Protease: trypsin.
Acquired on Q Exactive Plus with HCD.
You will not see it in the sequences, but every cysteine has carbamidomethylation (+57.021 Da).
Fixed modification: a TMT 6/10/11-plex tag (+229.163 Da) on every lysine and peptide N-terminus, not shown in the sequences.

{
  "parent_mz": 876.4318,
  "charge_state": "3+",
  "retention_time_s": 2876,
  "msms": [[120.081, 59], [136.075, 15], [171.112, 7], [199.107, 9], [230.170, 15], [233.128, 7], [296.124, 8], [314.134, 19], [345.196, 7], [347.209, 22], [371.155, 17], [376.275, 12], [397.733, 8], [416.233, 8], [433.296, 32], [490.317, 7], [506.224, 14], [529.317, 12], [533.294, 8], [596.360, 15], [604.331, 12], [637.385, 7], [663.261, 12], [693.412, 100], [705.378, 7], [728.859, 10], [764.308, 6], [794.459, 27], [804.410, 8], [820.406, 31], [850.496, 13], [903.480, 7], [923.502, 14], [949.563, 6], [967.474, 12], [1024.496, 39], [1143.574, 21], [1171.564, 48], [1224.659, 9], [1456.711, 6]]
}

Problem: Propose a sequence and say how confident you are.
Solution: TMAATDFGFPTDGYETPYGK (prob. 99%)

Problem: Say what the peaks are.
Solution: y4 = 693.412 | immonium F = 120.081 | b9 = 1171.564 | b8 = 1024.496 | y2 = 433.296 | b6 = 820.406 | y5 = 794.459 | y4(2+) = 347.209 | a9 = 1143.574 | int. PTD = 314.134 | int. PTDG = 371.155 | tag ion = 230.170 | y3 = 596.360 | immonium Y = 136.075 | y6 = 923.502 | y1 = 376.275 | b7 = 967.474 | int. PTDGYE = 663.261 | b4 = 604.331 | y11(2+) = 728.859 | int. PT = 199.107 | y5(2+) = 397.733 | int. PTD-H2O = 296.124 | b3 = 533.294 | int. PT-CO = 171.112 | b5 = 705.378 | y11 = 1456.711
Likely interfering peptide: DAISGMVGGVFGGK (2+, m/z 876.99): b2 = 416.233 | y3 = 490.317 | b3 = 529.317 | y4 = 637.385 | b6 = 804.410 | y7 = 850.496 | b7 = 903.480 | y8 = 949.563 | y11 = 1224.659